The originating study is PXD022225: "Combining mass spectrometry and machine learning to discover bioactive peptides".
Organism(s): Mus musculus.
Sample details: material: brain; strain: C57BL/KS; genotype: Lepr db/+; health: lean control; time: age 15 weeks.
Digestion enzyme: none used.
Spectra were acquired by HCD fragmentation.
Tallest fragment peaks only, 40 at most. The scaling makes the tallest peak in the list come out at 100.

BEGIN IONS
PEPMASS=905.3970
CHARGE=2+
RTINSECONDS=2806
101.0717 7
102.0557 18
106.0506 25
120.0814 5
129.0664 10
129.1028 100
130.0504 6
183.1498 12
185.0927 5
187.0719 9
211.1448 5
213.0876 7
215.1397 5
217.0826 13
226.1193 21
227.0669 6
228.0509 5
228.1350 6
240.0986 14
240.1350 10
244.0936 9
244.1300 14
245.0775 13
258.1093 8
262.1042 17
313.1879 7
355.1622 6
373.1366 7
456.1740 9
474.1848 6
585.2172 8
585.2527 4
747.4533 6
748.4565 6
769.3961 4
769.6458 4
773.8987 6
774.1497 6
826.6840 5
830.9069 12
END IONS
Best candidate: (+42.01)-SQDTEVDM(+15.99)KDVELNE, high, 90%
Chemical formula: C72H116N18O34S | Calculated monoisotopic mass: 1808.7622 Da | Precursor error: +9.5 ppm | Protein match: Amino acid transporter heavy chain SLC3A2 (Slc3a2, P10852) | Position in protein: 2-16 | Species: Mus musculus | Order not shown by the fragments: E5-L13, N14-E15
Identified fragments: 102.0557 (a1) | 262.1042 (y2) | 240.0986 (b2-H2O) | 245.0775 (y2-NH3) | 244.0936 (y2-H2O) | 456.1740 (b4-H2O) | 585.2172 (b5-H2O) | 258.1093 (b2) | 101.0717 (Q immonium) | 373.1366 (b3) | 130.0504 (b1) | 474.1848 (b4)